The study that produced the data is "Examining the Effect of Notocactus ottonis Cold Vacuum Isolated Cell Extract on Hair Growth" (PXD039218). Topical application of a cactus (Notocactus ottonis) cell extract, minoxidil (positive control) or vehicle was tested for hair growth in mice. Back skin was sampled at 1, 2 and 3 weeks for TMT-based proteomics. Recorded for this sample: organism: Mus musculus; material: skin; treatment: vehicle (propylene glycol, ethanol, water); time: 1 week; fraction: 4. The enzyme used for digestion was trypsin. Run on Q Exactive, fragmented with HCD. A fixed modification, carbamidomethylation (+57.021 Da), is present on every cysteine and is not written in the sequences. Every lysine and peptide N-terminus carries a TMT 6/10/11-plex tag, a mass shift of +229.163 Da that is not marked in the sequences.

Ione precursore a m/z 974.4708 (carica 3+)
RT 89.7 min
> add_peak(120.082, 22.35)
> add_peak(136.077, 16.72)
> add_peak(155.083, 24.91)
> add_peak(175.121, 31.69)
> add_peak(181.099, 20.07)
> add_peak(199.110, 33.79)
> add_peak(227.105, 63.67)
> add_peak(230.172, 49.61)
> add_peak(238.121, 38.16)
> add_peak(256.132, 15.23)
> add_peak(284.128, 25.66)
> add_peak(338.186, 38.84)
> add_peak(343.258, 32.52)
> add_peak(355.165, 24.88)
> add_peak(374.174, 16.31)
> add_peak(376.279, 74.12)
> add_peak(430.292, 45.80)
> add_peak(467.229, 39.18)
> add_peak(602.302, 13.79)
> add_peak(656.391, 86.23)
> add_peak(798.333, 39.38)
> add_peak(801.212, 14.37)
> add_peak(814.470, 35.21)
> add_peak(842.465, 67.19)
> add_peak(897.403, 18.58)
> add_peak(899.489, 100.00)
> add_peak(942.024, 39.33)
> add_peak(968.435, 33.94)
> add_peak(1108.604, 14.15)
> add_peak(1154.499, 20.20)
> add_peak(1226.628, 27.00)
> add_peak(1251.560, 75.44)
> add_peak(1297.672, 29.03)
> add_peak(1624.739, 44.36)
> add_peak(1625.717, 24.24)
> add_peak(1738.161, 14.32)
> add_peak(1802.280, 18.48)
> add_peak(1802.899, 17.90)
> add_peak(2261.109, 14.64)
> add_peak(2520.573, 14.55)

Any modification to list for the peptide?
No modification to report.

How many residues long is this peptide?
Length: 24 residues.

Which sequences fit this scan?
LSPEWGPTEAPEFPGEAVSEDEYR - 99%

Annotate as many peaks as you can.
120.08  immonium F
136.08  immonium Y
155.08  GP internal
175.12  y1
181.10  PT-H2O internal
199.11  PT internal
227.11  PE internal
230.17  whole tag
238.12  GPT-H2O internal
256.13  GPT internal
284.13  PGE internal
338.19  y2
343.26  b1
355.17  PGEA internal
374.17  PEF internal
430.29  b2
467.23  y3
656.39  b4
798.33  y6
814.47  a5
842.47  b5
897.40  y7
899.49  b6
968.44  y8
1154.50  y10
1226.63  b9
1251.56  y11
1297.67  b10
1624.74  y14

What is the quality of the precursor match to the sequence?
The computed m/z is 974.4608; the error is therefore +10.3 ppm.